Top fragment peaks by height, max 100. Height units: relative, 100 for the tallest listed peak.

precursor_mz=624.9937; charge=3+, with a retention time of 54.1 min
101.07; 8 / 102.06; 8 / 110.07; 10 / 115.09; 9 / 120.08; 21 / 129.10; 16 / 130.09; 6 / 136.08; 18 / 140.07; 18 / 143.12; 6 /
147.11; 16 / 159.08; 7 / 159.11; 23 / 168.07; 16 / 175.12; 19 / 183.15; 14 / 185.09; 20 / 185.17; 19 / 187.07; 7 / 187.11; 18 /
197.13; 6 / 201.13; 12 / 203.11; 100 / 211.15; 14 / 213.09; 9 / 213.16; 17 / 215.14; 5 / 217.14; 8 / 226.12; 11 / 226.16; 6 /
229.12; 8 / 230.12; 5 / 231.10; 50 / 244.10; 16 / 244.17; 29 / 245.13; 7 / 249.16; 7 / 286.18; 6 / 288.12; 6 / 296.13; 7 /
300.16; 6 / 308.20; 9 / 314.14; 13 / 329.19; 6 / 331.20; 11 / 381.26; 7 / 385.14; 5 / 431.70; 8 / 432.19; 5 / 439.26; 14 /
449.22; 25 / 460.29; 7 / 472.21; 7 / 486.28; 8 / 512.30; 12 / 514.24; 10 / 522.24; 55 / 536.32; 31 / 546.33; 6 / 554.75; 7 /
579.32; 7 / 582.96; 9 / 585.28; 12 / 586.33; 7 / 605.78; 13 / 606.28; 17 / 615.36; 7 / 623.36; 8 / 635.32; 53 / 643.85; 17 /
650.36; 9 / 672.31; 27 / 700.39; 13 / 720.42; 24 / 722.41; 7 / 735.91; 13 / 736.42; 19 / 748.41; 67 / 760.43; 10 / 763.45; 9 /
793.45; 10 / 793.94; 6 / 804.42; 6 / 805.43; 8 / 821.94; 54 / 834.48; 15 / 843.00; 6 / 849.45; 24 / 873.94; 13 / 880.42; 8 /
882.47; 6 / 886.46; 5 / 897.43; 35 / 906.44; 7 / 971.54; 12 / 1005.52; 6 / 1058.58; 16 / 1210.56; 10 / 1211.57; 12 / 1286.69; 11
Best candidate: TEGDAIDLSHALAFTSPK (near certain)
Mods: none | Elemental formula: C82H129N21O29 | Intensity explained: 36% | Precursor neutral mass: 1871.959 Da
Fragment annotation: E immonium = 102.06, H immonium = 110.07, F immonium = 120.08, y1-H2O = 129.10, y1-NH3 = 130.09, y1 = 147.11, a2 = 203.11, b2-H2O = 213.09, y2-H2O = 226.16, b2 = 231.10, GDA internal = 244.10, y2 = 244.17, b3 = 288.12, DAI internal = 300.16, y3 = 331.20, b4-H2O = 385.14, y9 2+ = 486.28, y5 = 579.32, y11 2+ = 586.33, y12 2+ = 643.85, y6 = 650.36, y13 2+ = 700.39, y14 2+ = 735.91, y14 2+ 13C = 736.42, y7 = 763.45, y16 2+ = 821.94, y8 = 834.48, y17 2+ = 886.46, y9 = 971.54, y10 = 1058.58, y12 = 1286.69

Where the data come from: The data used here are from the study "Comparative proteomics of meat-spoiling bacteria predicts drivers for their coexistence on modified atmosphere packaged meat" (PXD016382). The digestion used trypsin. The mass spectrometer used was Q Exactive HF-X, with HCD as the fragmentation method.